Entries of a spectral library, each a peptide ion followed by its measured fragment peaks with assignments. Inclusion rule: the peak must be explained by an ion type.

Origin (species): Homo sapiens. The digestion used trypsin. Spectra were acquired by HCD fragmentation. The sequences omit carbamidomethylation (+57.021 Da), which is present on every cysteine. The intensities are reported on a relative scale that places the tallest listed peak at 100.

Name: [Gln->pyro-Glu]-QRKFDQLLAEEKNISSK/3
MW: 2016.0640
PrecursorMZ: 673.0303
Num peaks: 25
101.07 14 Q immonium
102.06 24 E immonium
120.08 26 F immonium
129.10 100 y1-H2O
130.09 16 y1-NH3
147.11 35 y1
157.13 26 int LA-CO
185.13 18 int LA
234.14 20 y2
321.18 17 y3
441.73 19 b7-NH3++
450.24 35 b7++
548.30 22 y5
658.33 32 b5
667.36 29 p-NH3+++
676.40 19 y6
786.39 24 b6
805.44 29 y7
871.48 15 a7
899.47 32 b7
916.47 16 y8-H2O
934.48 45 y8
1005.52 85 y9
1012.56 14 b8
1118.61 32 y10
Chance of being right: 99%

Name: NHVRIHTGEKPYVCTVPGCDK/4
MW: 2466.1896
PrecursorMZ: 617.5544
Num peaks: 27
233.13 6 int PY-CO
235.08 7 b2-NH3
252.11 12 b2
261.12 5 int PY
288.63 8 y5++
315.11 5 int PGC
379.22 5 b6++
422.17 6 y3
430.14 14 int PGCD
479.19 7 y4
511.28 7 b13+++
558.23 8 y5-H2O
576.24 100 y5
598.30 4 b15+++
613.06 5 p-H2O++++
613.30 8 p-NH3++++
613.55 7 p-NH3++++ 13C
675.31 7 y6
739.37 5 y19+++
757.41 8 b6
766.41 5 b13++
776.36 11 y7
887.94 4 b15-H2O++
896.95 5 b15++
936.39 15 y8
1035.47 4 y9
1044.53 5 b9
Chance of being right: 99%

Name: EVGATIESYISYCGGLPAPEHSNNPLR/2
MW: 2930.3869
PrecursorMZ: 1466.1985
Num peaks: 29
175.12 11 y1
385.26 11 y3
440.21 16 b5-H2O
458.22 6 b5
499.30 6 y4
553.30 15 b6-H2O
571.31 5 b6
613.35 8 y5
682.34 10 b7-H2O
700.37 21 y6
769.37 8 b8-H2O
837.43 20 y7
932.44 9 b9-H2O
1045.53 5 b10-H2O
1046.51 4 y9-NH3
1063.53 54 b10
1116.53 5 b21++
1134.57 7 y10
1214.60 7 y11-NH3
1231.62 100 y11
1344.70 9 y12
1401.72 9 y13
1457.20 9 p-H2O++
1458.74 25 y14
1618.78 23 y15
1781.85 16 y16
1868.88 39 b18
1981.96 12 y18
2145.01 5 y19
Chance of being right: 99%